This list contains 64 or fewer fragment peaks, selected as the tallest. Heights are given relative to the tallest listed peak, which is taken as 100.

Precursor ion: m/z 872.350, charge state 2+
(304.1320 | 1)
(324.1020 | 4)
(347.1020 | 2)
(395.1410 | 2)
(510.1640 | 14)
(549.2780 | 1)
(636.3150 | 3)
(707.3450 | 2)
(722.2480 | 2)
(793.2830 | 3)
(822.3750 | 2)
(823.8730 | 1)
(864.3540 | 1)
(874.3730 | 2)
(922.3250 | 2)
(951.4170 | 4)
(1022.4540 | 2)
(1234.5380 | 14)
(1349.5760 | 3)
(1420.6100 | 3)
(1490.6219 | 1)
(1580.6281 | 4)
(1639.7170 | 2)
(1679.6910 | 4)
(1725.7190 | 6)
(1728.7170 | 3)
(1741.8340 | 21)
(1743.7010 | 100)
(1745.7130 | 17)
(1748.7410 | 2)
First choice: YC(cam)ADPDAEDASNIM(ox)R
Estimated confidence: 0.99
Close rivals: none found
Formula: C69H106N20O29S2
Monoisotopic mass: 1742.6876 Da
Intensity explained: 73%
Protein: Calcium-activated potassium channel subunit alpha-1 (Kcnma1, Q08460)
Neutral mass: 1742.685 Da
Order taken from the database: P5-D6, N12-R15
Fragment assignments: 324.1020 = b(2), 347.1020 = C(cam)AD internal, 395.1410 = b(3), 510.1640 = b(4), 549.2780 = y(4), 636.3150 = y(5), 707.3450 = y(6), 722.2480 = b(6), 793.2830 = b(7), 822.3750 = y(7), 922.3250 = b(8), 951.4170 = y(8), 1022.4540 = y(9), 1234.5380 = y(11), 1349.5760 = y(12), 1420.6100 = y(13), 1580.6281 = y(14), 1743.7010 = parent

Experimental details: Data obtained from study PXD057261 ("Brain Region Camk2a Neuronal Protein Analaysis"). The sample material stems from Mus musculus. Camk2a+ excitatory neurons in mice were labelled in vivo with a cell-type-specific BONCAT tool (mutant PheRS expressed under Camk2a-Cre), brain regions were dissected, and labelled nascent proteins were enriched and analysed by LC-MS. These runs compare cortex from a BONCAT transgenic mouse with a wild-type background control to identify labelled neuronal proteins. The proteins were cleaved with trypsin. For these measurements the instrument was timsTOF Pro.